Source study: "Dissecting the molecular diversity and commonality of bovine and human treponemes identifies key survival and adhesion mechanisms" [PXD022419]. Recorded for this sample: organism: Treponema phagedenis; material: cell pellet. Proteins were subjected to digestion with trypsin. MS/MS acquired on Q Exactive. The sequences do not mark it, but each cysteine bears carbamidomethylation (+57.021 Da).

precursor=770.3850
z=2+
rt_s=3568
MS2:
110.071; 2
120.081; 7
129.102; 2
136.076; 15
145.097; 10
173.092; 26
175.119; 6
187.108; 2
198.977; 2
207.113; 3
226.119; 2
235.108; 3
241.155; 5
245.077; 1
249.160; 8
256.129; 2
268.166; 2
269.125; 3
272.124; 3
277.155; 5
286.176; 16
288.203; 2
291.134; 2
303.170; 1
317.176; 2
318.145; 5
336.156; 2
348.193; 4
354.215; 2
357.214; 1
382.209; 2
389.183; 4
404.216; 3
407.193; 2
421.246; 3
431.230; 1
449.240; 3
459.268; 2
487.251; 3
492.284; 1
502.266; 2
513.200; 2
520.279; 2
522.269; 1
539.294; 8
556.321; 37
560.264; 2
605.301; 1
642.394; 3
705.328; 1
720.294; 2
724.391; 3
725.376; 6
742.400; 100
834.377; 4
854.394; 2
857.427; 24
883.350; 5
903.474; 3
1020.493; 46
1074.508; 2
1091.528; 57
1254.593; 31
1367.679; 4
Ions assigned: 175.119 -> y1+ +R | 288.203 -> y2+ +I | 459.268 -> y4+ +GN | 556.321 -> y5+ +P | 742.400 -> y6+ +W | 857.427 -> y7+ +D | 1020.493 -> y8+ +Y | 1091.528 -> y9+ +A | 1254.593 -> y10+ +Y | 1367.679 -> y11+ +L | 173.092 -> b2+ +TA | 286.176 -> b3+ +L | 449.240 -> b4+ +Y | 520.279 -> b5+ +A | 539.294 -> y5-NH3+ | 725.376 -> y6-NH3+ | 1074.508 -> y9-NH3+ | 268.166 -> b3-H2O+ | 431.230 -> b4-H2O+ | 502.266 -> b5-H2O+ | 145.097 -> a2+ | 421.246 -> a4+ | 492.284 -> a5+ | 207.113 -> internal YA-CO | 235.108 -> internal YA | 249.160 -> internal LY-CO | 269.125 -> internal PGN | 277.155 -> internal LY | 348.193 -> internal ALY | 382.209 -> internal PGNI | 513.200 -> internal YAYD | 136.076 -> imm Y
Top candidate: TALYAYDWPGNIR
Certainty: 99%
Mods: none
Chemical formula: C72H102N18O20
Calculated monoisotopic mass: 1538.7518 Da
Precursor error: +2.4 ppm
Intensity explained: 84%
Bonds covered: 10 of 12
Protein: Fused response regulator of ato opeon, in two-component system with AtoS: response regulator sigma54 interaction protein (atoC, A0A0B7GZQ0)
Precursor neutral mass: 1538.755 Da
Residues whose order the peaks leave open: T1-A2, G10-N11